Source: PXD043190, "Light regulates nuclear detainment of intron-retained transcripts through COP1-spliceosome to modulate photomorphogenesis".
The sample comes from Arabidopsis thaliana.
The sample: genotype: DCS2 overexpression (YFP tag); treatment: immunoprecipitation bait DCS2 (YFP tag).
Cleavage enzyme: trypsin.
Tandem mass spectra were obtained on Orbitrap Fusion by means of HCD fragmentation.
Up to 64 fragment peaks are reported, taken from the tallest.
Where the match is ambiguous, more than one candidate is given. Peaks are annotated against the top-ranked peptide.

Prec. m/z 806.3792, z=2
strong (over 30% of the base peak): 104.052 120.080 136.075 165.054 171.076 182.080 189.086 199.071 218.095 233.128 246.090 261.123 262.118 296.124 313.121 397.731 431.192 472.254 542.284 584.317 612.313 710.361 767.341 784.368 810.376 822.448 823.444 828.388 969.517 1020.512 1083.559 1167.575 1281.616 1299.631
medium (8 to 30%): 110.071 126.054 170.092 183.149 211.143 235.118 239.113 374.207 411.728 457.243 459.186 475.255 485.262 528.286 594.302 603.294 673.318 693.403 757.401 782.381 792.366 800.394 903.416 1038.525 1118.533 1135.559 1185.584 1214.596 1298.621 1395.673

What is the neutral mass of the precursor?
1610.744 Da = 2 × (m/z − 1.00728).

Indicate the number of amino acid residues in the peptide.
Length: 13 residues.

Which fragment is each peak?
182.080 -> y1; 313.121 -> y2; 784.368 -> y6; 1135.559 -> y9; 1298.621 -> y10; 1395.673 -> y11; 828.388 -> b7; 1038.525 -> b9; 1185.584 -> b10; 1299.631 -> b11; 767.341 -> y6-NH3; 1118.533 -> y9-NH3; 199.071 -> b2-H2O; 296.124 -> b3-H2O; 459.186 -> b4-H2O; 673.318 -> b6-H2O; 810.376 -> b7-H2O; 1020.512 -> b9-H2O; 1167.575 -> b10-H2O; 1281.616 -> b11-H2O; 189.086 -> a2; 800.394 -> a7; 183.149 -> internal-PI-CO; 211.143 -> internal-PI; 218.095 -> internal-NM-CO; 233.128 -> internal-PY-CO; 235.118 -> internal-HP; 239.113 -> internal-TH; 246.090 -> internal-NM; 261.123 -> internal-PY; 262.118 -> internal-FN; 374.207 -> internal-PYL; 472.254 -> internal-PIFN; 475.255 -> internal-PYLT; 603.294 -> internal-PIFNM; 612.313 -> internal-PYLTH; 104.052 -> M immonium; 110.071 -> H immonium; 120.080 -> F immonium; 136.075 -> Y immonium

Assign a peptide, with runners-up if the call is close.
ESPYLTHPIFNMY
Confidence: confident
Lower-ranked matches: none

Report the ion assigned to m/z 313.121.
m/z 313.121 is labelled y2, which refers to the last 2 residues (MY), charge 1+.

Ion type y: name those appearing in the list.
y1, y2, y6, y9, y10 and y11.

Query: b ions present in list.
b7, b9, b10 and b11.